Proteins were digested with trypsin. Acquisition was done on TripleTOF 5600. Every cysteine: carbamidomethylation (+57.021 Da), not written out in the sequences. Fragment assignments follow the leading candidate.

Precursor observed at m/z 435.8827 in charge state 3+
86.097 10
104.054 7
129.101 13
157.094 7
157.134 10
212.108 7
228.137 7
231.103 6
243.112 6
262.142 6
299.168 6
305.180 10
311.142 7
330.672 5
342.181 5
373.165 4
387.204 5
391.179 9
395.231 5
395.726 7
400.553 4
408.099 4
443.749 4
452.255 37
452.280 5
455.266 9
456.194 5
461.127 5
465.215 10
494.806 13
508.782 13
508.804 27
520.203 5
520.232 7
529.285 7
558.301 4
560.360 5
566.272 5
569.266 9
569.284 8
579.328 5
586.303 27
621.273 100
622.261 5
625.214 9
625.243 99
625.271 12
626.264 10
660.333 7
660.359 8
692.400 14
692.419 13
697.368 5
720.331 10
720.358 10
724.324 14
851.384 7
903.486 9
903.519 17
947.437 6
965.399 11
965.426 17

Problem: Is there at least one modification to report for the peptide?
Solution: Nope.

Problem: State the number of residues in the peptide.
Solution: The peptide has 12 residues.

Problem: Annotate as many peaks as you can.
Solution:
- 86.097: imm(L/I)
- 104.054: imm(M)
- 129.101: a2
- 228.137: b3
- 262.142: y2
- 311.142: y5^2
- 373.165: y3-H2O
- 391.179: y3
- 455.266: b5
- 520.232: y4
- 566.272: y10-H2O^2
- 569.284: b6-NH3
- 586.303: b6
- 621.273: y5
- 720.331: y6
- 851.384: y7
- 965.426: y8

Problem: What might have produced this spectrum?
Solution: GVAINMVTEEDK
Reliability: confident, 99%

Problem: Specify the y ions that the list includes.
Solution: y2, y3, y4, y5, y6, y7 and y8.

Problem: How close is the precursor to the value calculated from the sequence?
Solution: Theoretical m/z 435.8833; mass error -1.5 ppm.